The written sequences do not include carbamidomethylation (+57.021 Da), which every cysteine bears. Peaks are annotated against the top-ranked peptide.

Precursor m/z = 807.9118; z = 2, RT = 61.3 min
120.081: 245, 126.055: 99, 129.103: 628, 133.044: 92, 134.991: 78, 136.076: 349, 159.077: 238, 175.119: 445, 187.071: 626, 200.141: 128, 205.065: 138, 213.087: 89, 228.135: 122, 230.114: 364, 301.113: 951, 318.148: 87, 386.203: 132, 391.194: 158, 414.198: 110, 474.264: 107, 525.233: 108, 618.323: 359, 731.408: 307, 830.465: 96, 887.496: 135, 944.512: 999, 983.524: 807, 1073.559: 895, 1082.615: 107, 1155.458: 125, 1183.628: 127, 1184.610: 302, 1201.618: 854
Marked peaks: 159.077: a2, 175.119: y1, 187.071: b2, 200.141: internal NI-CO, 228.135: internal NI, 301.113: b3, 386.203: a4, 391.194: y3, 414.198: b4, 525.233: b5-NH3, 618.323: y5, 731.408: y6, 830.465: y7, 887.496: y8, 944.512: y9, 1073.559: y10, 1201.618: y11
Ranking:
1. DANIQEGGVINLSER | 99%
Modifications: none; Molecular formula: C66H111N21O26; Monoisotopic mass: 1613.8009 Da; Error: +5.0 ppm; Share of listed intensity explained: 64%; Bond coverage: 11 of 14; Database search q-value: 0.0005; From protein: Uncharacterized protein (DPMN_003946, A0A9D4RT42); Taxon: Dreissena polymorpha; Measured neutral mass: 1613.809 Da; Residues the ladder does not order: D1-A2, N11-L12, S13-E14

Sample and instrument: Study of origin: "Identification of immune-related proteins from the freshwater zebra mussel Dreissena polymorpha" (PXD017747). Material from Dreissena polymorpha was analysed. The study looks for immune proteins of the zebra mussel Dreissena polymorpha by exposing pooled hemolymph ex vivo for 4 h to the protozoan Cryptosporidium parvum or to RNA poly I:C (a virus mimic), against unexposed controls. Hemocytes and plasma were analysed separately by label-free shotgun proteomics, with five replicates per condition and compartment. Protease: trypsin. Instrument for these spectra: Q Exactive HF.